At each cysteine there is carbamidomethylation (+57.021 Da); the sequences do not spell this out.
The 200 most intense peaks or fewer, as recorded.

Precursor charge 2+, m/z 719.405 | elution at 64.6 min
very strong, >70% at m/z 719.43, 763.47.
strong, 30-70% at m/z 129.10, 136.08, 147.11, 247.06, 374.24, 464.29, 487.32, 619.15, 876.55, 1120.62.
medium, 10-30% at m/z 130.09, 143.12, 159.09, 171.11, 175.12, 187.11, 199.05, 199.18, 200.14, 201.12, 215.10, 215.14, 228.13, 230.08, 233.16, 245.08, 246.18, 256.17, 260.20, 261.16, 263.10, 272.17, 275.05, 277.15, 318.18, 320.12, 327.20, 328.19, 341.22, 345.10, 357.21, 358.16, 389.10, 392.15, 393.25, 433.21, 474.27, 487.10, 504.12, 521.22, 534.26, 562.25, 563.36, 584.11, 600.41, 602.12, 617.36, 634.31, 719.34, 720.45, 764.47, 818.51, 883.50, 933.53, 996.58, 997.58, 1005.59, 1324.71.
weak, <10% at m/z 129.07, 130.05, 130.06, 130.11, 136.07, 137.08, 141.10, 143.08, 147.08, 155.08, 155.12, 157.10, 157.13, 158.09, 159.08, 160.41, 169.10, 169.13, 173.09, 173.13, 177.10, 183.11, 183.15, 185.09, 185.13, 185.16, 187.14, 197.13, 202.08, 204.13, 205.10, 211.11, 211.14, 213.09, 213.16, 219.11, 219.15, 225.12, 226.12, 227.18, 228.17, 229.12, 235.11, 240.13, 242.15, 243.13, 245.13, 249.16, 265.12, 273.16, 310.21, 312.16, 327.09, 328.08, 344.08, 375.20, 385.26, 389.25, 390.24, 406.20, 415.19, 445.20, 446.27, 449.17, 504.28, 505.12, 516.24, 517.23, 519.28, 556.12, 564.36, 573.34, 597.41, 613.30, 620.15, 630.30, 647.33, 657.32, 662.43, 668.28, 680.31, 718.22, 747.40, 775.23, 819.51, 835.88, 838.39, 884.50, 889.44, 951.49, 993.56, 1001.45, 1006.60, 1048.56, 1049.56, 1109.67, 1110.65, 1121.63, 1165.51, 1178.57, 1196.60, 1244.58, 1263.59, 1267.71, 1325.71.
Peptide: LGFDEIYLINLK
Estimated confidence: 99%
Mods: none | Molecular formula: C69H108N14O19 | Explained intensity: 33% | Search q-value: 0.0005 | Measured neutral mass: 1436.795 Da | Stretches of unproven order: none
Ions assigned: y1-H2O 129.10; y1-NH3 130.09; immonium Y 136.08; immonium Y isotope 137.08; a2 143.12; y1 147.11; b2 171.11; y2 260.20; b3 318.18; internal GFD 320.12; internal LIN 341.22; y3-NH3 357.21; internal DEI 358.16; y3 374.24; internal IYL 390.24; internal FDE 392.15; internal EIY 406.20; b4 433.21; internal GFDE 449.17; y4 487.32; internal YLIN 504.28; internal EIYL 519.28; internal DEIY 521.22; a5 534.26; b5 562.25; y5 600.41; b6-H2O 657.32; y6 763.47; y6 isotope 764.47; b7 838.39; y7 876.55; b8 951.49; y8 1005.59; y8 isotope 1006.60; y9 1120.62; y9 isotope 1121.63; y11 1324.71; y11 isotope 1325.71

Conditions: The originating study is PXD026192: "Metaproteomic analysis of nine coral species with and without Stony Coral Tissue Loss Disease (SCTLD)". Sample conditions: organism: Meandrina meandrites; material: coral nubbin (tissue with skeleton). Proteins were digested with trypsin. MS used: Orbitrap Fusion Lumos.